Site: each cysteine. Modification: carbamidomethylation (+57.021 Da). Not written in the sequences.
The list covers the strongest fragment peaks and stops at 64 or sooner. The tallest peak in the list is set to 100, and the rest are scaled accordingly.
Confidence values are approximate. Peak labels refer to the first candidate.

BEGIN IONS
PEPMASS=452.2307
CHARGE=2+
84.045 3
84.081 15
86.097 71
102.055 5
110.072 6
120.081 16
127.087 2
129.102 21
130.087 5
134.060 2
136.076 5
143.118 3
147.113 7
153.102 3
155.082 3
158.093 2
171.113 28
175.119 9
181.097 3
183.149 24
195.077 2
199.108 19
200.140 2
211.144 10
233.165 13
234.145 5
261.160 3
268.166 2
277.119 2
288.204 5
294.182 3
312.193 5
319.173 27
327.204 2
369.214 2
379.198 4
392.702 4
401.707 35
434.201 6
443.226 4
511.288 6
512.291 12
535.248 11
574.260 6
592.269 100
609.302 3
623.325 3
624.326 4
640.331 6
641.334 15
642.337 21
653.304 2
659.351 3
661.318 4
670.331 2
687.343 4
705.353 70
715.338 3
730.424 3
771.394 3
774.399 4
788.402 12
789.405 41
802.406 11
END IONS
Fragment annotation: none
Assignment: none found

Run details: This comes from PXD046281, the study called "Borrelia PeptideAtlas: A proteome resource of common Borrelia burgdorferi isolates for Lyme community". Organism of origin: Borreliella burgdorferi. Recorded for this sample: run type: fraction series; strain: B31-5A4; extract: total proteome, high pH reversed-phase fractionation; fraction: fraction 5.